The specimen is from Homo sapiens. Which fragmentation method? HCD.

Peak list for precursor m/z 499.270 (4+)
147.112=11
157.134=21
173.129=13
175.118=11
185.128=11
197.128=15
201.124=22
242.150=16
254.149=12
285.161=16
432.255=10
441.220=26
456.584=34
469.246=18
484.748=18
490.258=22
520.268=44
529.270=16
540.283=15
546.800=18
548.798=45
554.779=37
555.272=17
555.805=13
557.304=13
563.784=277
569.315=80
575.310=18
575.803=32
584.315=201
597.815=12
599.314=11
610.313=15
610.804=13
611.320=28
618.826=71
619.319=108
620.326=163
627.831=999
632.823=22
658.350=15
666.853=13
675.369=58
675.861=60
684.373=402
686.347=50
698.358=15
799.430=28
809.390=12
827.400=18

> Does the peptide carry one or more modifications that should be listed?
No, none.

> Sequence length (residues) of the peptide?
Length: 17 residues.

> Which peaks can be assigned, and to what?
147.11 (y(1)), 432.26 (y(3)), 569.32 (y(4)), 285.16 (y(4)^2), 698.36 (y(5)), 827.40 (y(6)), 548.80 (y(8)^2), 584.32 (y(9)^2), 627.83 (y(10)^2), 684.37 (y(11)^2), 456.58 (y(11)^3), 809.39 (y(6)-H2O), 540.28 (y(8)-NH3^2), 575.31 (y(9)-H2O^2), 575.80 (y(9)-NH3^2), 618.83 (y(10)-H2O^2), 619.32 (y(10)-NH3^2), 675.37 (y(11)-H2O^2), 675.86 (y(11)-NH3^2), 157.13 (int(AL-CO)), 173.13 (int(LS-CO)), 185.13 (int(AL)), 201.12 (int(LS)), 242.15 (int(GAL))

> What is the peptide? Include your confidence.
RDARGALSALREEHREK
Probability: 99%
Could also be: n/a

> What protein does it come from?
Hepatocyte growth factor-regulated tyrosine kinase substrate (HGS, O14964), residues 478 to 494.